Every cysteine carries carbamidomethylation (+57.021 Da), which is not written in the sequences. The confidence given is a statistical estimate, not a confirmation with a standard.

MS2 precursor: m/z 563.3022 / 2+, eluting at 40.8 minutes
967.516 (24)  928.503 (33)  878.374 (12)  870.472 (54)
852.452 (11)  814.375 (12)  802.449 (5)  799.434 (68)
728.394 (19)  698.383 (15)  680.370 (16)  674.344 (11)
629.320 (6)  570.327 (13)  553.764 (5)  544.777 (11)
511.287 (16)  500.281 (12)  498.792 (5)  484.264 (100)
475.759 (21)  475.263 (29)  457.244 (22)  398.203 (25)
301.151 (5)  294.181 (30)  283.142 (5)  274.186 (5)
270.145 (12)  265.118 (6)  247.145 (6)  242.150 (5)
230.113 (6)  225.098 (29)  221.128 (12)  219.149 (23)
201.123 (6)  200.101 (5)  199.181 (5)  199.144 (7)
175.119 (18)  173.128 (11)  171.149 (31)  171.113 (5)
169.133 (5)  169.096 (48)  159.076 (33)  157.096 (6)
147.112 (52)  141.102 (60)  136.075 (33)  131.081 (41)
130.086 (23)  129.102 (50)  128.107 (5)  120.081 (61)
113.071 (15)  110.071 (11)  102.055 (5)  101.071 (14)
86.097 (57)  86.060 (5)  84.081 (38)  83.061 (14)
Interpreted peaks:
* 484.264 = y8++
* 799.434 = y6+
* 120.081 = Imm-F
* 141.102 = int. PA-CO
* 86.097 = Imm-L/I
* 870.472 = y7+
* 147.112 = y1+
* 129.102 = y1-H2O+
* 169.096 = int. PA
* 131.081 = a2+
* 84.081 = Imm-K-NH3
* 136.075 = Imm-Y
* 159.076 = b2+
* 294.181 = y2+
* 475.263 = y8-H2O++
* 398.203 = int. PATQ
* 967.516 = y8+
* 130.086 = y1-NH3+
* 457.244 = y3+
* 511.287 = int. PATQI
* 698.383 = y5+
* 101.071 = Imm-Q
* 570.327 = y4+
* 270.145 = int. PAT
* 852.452 = y7-H2O+
* 230.113 = int. TQ
* 242.150 = int. QI
* 283.142 = int. ATQ-H2O
* 301.151 = int. ATQ
Candidates, best first:
- ASPATQIYFK [near certain]
Modifications: none; Elemental formula: C53H80N12O15; Calculated mass: 1124.5866 Da; Bond coverage: 8 of 9; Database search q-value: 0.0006; Neutral mass: 1124.590 Da; Stretches of unproven order: A1-S2
Probably mixed in: VVSLVEPEVR, 2+, precursor 563.82. Ions: y1+ 175.119, b2+ 199.144, y2+ 274.186, y4+ 500.281, y5+ 629.320, y6+ 728.394, y8+ 928.503

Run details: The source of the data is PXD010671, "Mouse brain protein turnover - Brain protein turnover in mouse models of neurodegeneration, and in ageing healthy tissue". Sample source (organism): Mus musculus. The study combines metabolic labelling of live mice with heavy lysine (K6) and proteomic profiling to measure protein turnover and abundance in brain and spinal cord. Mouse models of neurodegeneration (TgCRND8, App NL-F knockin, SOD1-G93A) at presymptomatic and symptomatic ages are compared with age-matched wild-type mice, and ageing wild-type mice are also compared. Recorded for this sample: medium: heavy lysine (13C6-lysine) diet. Protein digestion was performed with trypsin. MS instrument: Q Exactive | fragmentation: HCD.